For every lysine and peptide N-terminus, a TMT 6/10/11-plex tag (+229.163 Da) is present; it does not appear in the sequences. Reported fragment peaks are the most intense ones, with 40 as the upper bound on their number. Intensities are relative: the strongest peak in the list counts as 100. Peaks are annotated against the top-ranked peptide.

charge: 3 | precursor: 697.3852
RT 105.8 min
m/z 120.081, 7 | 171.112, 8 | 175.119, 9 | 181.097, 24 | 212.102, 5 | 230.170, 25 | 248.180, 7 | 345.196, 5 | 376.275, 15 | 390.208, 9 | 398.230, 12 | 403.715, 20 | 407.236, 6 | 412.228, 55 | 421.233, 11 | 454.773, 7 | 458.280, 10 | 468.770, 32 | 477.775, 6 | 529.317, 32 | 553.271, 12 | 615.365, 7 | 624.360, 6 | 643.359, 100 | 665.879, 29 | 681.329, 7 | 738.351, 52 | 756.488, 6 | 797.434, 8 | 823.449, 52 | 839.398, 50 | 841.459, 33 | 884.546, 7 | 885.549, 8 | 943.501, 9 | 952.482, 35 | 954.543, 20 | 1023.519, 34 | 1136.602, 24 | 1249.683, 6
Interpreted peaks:
| m/z | ion |
|---|---|
| 171.112 | int(AV) |
| 175.119 | y1 |
| 212.102 | int(NP) |
| 230.170 | tag ion |
| 345.196 | b1 |
| 458.280 | b2 |
| 529.317 | b3 |
| 615.365 | a4 |
| 643.359 | b4 |
| 823.449 | b6-H2O |
| 841.459 | b6 |
Likeliest peptide: DLANPTALLLSAVM(ox)M(ox)LR
Conf.: 50%
Runners-up: DLANPTLALLSAVM(ox)M(ox)LR, probability 50%
Two adjacent residues could be the other way round.

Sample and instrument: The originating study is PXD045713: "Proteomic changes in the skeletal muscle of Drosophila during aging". organism=Drosophila melanogaster. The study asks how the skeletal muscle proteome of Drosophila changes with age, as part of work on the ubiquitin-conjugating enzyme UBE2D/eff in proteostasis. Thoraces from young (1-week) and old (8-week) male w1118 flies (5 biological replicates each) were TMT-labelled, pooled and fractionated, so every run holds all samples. Conditions of this sample: run type: fraction series; strain: w1118; material: thorax (skeletal muscle), male; mixed conditions: age 1 week and 8 weeks; fraction: 4. The digesting enzyme was trypsin. For these measurements the instrument was Orbitrap Fusion and fragmentation was done by HCD.